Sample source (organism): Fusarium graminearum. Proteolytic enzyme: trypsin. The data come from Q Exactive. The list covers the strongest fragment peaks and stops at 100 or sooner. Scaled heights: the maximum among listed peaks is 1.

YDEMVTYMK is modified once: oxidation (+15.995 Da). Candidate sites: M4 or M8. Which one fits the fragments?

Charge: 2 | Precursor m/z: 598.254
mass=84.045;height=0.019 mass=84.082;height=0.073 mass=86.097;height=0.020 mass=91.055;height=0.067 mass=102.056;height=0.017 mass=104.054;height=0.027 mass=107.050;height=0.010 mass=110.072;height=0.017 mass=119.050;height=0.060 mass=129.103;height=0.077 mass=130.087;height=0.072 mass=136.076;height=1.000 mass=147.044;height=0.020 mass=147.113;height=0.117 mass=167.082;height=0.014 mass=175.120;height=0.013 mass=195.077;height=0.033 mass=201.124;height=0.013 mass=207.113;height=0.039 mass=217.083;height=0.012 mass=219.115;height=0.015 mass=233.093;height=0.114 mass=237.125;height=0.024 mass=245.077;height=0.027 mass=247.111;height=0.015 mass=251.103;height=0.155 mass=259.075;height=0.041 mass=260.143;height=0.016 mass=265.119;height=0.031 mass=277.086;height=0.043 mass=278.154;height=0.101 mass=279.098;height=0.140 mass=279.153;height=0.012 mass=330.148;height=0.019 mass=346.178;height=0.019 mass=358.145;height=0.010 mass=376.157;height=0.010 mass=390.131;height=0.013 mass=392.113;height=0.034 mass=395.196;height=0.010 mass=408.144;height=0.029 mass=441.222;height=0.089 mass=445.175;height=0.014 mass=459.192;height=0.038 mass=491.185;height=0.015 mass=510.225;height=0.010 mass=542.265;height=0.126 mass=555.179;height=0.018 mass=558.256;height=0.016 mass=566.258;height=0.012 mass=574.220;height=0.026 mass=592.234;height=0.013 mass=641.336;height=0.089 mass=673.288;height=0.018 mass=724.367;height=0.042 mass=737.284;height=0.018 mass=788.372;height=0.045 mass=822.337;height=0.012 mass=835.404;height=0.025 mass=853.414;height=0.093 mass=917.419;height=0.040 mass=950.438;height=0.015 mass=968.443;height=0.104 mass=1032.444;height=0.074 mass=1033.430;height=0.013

y2 at 278.154, y3 at 441.222 and y4 at 542.265 can be matched with the modification on M4, but not with it on M8. M4 carries the modification: YDEM(ox)VTYMK.

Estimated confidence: very strong
Ions assigned:
136.076  Y immonium
251.103  a2
279.098  b2
542.265  y4
147.113  y1
968.443  y8-CH4SO
278.154  y2
853.414  y7-CH4SO
441.222  y3
641.336  y5
129.103  y1-H2O
1032.444  y8
84.082  K-NH3 immonium
130.087  y1-NH3
788.372  y6
277.086  int(EM(ox))
259.075  int(EM(ox)-H2O)
917.419  y7
392.113  int(DEM(ox))
265.119  int(TY)
408.144  b3
104.054  M immonium
245.077  int(DE)
237.125  int(TY-CO)
84.045  E-H2O immonium
555.179  b4
737.284  b6-H2O
102.056  E immonium
260.143  y2-H2O
247.111  int(M(ox)V)
491.185  int(DEM(ox)V)
390.131  b3-H2O
201.124  int(VT)
217.083  int(DE-CO)
566.258  prec-CH4SO^2+
376.157  int(EM(ox)V)
358.145  int(EM(ox)V-H2O)